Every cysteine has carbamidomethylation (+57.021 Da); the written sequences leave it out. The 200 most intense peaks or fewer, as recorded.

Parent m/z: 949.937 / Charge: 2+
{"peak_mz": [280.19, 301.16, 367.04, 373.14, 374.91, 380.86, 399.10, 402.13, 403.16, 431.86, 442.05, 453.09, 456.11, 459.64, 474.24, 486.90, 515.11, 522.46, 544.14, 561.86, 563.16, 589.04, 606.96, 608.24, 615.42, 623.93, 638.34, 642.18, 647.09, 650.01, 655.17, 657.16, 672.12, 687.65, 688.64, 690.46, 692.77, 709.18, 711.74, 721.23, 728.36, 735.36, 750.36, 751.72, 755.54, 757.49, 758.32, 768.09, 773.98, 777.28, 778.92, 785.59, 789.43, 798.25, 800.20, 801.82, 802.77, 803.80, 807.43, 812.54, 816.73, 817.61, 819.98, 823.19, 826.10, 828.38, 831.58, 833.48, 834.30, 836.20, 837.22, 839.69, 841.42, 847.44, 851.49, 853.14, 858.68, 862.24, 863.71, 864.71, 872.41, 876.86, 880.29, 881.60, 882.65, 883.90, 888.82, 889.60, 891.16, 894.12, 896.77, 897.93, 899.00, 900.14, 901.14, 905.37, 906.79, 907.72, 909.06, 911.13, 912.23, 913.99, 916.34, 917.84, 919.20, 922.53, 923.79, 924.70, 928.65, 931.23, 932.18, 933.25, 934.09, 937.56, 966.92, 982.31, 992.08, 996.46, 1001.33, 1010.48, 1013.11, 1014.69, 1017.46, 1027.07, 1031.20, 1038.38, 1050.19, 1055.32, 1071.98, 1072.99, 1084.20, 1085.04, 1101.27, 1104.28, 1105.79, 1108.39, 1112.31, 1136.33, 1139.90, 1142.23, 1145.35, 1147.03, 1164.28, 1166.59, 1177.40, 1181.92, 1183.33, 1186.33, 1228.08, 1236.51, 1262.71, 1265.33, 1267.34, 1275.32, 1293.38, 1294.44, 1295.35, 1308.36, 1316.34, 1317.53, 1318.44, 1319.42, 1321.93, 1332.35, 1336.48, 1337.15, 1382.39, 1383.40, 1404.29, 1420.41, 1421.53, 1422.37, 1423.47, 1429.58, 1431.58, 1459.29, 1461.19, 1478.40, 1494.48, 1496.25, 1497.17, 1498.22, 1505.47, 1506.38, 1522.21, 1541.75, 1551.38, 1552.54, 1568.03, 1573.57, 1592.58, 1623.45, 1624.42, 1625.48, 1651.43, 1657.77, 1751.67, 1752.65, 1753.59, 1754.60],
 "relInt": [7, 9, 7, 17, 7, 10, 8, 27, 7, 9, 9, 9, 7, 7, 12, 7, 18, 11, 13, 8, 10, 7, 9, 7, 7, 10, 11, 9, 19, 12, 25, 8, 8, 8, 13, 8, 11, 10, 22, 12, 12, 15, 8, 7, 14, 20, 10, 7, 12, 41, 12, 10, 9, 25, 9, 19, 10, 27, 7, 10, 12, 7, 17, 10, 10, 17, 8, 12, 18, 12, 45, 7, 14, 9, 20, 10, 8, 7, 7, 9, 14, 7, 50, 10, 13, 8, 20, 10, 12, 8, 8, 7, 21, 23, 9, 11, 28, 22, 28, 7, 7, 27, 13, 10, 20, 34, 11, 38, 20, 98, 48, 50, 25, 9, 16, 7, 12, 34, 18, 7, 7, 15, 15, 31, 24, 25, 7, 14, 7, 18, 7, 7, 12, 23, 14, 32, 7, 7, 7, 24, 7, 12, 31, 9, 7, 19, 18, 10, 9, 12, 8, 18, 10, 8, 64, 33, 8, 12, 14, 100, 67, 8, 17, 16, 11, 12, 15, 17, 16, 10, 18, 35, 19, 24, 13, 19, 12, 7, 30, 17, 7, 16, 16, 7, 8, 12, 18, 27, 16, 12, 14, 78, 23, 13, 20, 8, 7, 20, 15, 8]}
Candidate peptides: {"ILNEMRDQ[Deamidated]YEQMAEK": 0.98}
Theoretical neutral mass: 1897.8550 Da
Explained intensity: 15%
Bonds covered: 11 of 14
Observed mass: 1897.859 Da
Residues the ladder does not order: N3-E4, M5-R6
Labelled peaks: a4 (442.05); b4-17 (453.09); y5-17 (589.04); y13^2 (837.22); b8 (1001.33); y8 (1027.07); a9 (1136.33); y9 (1142.23); b9 (1164.28); b10-18 (1275.32); b10 (1293.38); b10 isotope (1294.44); b11 (1421.53); y11 (1429.58); b12 (1552.54); b13 (1623.45); b13 isotope (1624.42); b14 (1752.65); b14 isotope (1753.59)

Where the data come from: The proteins were cleaved with trypsin. The fragments were produced by CID. The fragment scans are low resolution (about ±0.5 m/z).